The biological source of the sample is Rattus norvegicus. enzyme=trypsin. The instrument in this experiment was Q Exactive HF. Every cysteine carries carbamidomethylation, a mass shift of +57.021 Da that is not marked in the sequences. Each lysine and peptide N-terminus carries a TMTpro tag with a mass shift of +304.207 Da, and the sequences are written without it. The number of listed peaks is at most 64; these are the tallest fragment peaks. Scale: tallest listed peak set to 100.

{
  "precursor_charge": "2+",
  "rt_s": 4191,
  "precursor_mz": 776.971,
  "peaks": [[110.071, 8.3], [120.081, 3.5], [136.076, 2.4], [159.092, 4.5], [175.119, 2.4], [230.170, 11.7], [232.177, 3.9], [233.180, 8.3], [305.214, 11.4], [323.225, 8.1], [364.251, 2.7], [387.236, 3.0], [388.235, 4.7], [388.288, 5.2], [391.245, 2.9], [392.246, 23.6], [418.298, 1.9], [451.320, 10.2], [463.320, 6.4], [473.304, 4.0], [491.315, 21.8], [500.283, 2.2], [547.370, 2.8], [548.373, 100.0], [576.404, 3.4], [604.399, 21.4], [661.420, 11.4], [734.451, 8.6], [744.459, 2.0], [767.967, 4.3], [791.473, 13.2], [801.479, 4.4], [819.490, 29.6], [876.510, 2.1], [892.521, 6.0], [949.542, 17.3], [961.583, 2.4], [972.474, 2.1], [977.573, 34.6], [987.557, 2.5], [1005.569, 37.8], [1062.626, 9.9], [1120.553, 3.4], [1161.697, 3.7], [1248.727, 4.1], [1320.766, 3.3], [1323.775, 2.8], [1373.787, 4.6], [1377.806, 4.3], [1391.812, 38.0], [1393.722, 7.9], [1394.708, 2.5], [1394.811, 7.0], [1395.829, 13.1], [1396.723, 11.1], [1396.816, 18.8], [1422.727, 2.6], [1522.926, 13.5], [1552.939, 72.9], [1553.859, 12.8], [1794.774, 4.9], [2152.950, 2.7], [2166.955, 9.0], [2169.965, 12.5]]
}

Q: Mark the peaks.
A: 548.373 y2+ | 1552.939 prec+ | 1005.569 b7+ | 977.573 a7+ | 819.490 b6+ | 392.246 b1+ | 491.315 b2+ | 604.399 b3+ | 949.542 y6+ | 791.473 y4+ | 305.214 cleaved tag | 661.420 b4+ | 451.320 y1+ | 1062.626 y7+ | 734.451 y3+ | 463.320 a2+ | 892.521 y5+ | 159.092 W immonium | 801.479 b6-H2O+ | 767.967 prec-H2O++ | 473.304 b2-H2O+ | 1161.697 y8+ | 576.404 a3+ | 364.251 a1+ | 987.557 b7-H2O+ | 744.459 b5-H2O+

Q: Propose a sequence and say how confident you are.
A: SVLGTGWPK
Assignment confidence: 99%
Alternatives: nothing close